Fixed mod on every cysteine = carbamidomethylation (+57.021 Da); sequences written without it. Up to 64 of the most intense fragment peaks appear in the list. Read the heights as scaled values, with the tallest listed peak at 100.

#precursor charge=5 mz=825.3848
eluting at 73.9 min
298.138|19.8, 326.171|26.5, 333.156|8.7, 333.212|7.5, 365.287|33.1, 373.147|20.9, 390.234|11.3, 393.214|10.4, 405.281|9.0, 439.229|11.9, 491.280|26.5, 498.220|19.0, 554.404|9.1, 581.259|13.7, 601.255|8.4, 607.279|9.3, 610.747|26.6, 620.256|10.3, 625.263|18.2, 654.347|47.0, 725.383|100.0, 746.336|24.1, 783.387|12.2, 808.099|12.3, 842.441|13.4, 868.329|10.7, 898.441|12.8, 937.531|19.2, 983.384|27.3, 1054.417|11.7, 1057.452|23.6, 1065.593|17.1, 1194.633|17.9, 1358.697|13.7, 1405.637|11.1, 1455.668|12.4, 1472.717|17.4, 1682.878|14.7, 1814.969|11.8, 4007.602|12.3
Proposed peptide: YAQDFNEDATTQPAEAETLANCPIDYEQLVAYTGSVK
Confidence: probable
Modifications: only the fixed ones | Elemental formula: C179H268N44O66S | Monoisotopic mass: 4121.8688 Da | Cleavages seen: 13 of 36 | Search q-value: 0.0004 | Species: Arabidopsis thaliana | Precursor neutral mass: 4121.888 Da | Residues whose order the peaks leave open: Y1-F5, N6-D8, T10-C22, P23-I24, D25-Y26, L29-V30, S35-K37
Peak labels:
  333.21 y3
  390.23 y4
  491.28 y5
  654.35 y6
  725.38 y7
  937.53 y9
  1065.59 y10
  1194.63 y11
  1472.72 y13
  1682.88 y15
  625.26 b5
  983.38 b8
  1054.42 b9
  298.14 internal-PAE
  326.17 internal-PID
  498.22 internal-PAEAE
  746.34 internal-PIDYEQ

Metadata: The sample analysed here came from Arabidopsis thaliana. The digest was prepared with trypsin. Spectra were recorded on Q Exactive using HCD fragmentation.